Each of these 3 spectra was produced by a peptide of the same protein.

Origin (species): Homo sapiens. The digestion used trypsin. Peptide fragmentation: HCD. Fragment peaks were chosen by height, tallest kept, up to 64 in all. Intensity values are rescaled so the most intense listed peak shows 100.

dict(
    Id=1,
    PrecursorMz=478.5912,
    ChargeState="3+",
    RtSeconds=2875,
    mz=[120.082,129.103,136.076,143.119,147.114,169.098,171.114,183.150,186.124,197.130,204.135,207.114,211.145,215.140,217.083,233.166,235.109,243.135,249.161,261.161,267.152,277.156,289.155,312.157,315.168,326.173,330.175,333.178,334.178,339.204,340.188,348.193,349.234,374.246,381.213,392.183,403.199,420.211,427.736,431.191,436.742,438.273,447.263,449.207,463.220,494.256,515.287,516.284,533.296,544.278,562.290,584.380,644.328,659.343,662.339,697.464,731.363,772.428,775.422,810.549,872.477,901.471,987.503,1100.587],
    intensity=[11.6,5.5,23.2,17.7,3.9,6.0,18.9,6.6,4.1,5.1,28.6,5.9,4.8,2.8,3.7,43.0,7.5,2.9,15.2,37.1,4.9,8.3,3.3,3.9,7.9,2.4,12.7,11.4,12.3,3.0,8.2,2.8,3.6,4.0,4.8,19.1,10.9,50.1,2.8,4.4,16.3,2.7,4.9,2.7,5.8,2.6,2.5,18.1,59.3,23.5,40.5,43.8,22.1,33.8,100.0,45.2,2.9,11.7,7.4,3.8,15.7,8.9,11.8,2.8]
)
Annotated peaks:
y1 +K 147.114
y2 +G 204.135
y3 +E 333.178
y4 +S 420.211
y5 +L 533.296
y5++ 267.152
y6 +E 662.339
y7 +L 775.422
y8 +P 872.477
y8++ 436.742
y9 +D 987.503
y9++ 494.256
y10 +L 1100.587
b2 +VA 171.114
b3 +Y 334.178
b4 +L 447.263
b5 +D 562.290
b6 +P 659.343
b7 +L 772.428
b8 +E 901.471
y1-H2O 129.103
y2-H2O 186.124
y3-H2O 315.168
y5-H2O 515.287
y6-H2O 644.328
y8-H2O++ 427.736
b5-H2O 544.278
a2 143.119
internal-PL-CO 183.150
internal-AY-CO 207.114
internal-PL 211.145
internal-LE-CO 215.140
internal-SE 217.083
internal-AY 235.109
internal-LE 243.135
internal-YL-CO 249.161
internal-YL 277.156
internal-LDP 326.173
internal-PLE 340.188
internal-AYL 348.193
internal-YLD 392.183
internal-AYLD 463.220
Y immonium 136.076
Hits:
  VAYLDPLELSEGK [99%]

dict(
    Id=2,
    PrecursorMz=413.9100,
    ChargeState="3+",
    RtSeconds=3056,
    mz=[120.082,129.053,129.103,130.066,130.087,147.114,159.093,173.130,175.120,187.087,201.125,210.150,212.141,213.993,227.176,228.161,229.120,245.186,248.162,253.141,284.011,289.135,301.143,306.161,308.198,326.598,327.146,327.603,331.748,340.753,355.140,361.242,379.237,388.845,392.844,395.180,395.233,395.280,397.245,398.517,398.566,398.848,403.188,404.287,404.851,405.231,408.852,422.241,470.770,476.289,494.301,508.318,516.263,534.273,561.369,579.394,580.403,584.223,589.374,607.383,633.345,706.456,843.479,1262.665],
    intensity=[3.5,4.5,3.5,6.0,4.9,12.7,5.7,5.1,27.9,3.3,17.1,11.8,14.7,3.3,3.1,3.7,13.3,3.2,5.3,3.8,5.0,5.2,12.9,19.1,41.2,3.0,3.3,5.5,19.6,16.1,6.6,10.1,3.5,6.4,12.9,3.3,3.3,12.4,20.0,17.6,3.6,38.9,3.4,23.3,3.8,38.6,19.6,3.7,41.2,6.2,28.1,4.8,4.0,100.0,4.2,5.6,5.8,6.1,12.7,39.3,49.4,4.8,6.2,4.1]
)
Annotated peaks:
y1 +R 175.120
y2 +M 306.161
y3 +V 405.231
y4 +E 534.273
y5 +V 633.345
y7 +PL 843.479
y7++ 422.241
y8++ +P 470.770
b2 +LS 201.125
b4 +VP 397.245
b5 +P 494.301
b6 +L 607.383
b7 +V 706.456
y2-NH3 289.135
y4-H2O 516.263
b4-H2O 379.237
b5-H2O 476.289
b6-H2O 589.374
a2 173.130
a6 579.394
internal-VE 229.120
internal-PPL 308.198
Hits:
  LSVPPLVEVMR [99%]

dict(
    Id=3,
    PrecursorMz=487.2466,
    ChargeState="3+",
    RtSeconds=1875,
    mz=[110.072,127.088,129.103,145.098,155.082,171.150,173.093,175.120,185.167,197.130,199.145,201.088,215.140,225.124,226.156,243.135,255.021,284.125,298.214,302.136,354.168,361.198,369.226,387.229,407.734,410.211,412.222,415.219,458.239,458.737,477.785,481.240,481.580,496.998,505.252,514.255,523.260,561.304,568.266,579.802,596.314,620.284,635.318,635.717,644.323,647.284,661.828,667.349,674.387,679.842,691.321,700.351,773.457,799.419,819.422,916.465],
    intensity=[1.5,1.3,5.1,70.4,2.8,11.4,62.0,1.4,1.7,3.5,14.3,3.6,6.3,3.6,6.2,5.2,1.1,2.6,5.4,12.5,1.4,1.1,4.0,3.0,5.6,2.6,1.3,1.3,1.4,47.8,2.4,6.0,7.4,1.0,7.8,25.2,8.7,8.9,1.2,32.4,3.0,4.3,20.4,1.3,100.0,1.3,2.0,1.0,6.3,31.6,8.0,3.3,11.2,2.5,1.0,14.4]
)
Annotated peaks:
y1 +R 175.120
y2 +W 361.198
y4 +GS 505.252
y5 +D 620.284
y6 +A 691.321
y7 +K 819.422
y7++ 410.211
y8 +P 916.465
y8++ 458.737
y9++ +E 523.260
y10++ +I 579.802
y11++ +E 644.323
y12++ +A 679.842
b2 +TA 173.093
b3 +E 302.136
b4 +I 415.219
y9-H2O++ 514.255
y11-H2O++ 635.318
b2-H2O 155.082
b3-H2O 284.125
a2 145.098
a4 387.229
parent-H2O+++ 481.240
internal-AE 201.088
internal-EI-CO 215.140
internal-EI-H2O 225.124
internal-PK 226.156
internal-EI 243.135
internal-PKAD 412.222
Hits:
  TAEIEPKADGSWR [99%]
Probable second peptide in the scan: VVVLGSGGVGK, charge 2, m/z 486.30; its peaks: b2 199.145, b3 298.214, y7 561.304, y8 674.387, y9 773.457

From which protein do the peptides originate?
Basal cell adhesion molecule (BCAM, P50895).

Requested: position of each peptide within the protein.
LSVPPLVEVMR (35-45), VAYLDPLELSEGK (358-370), TAEIEPKADGSWR (452-464).

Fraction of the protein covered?
They account for 37 of the protein's 628 residues (6%).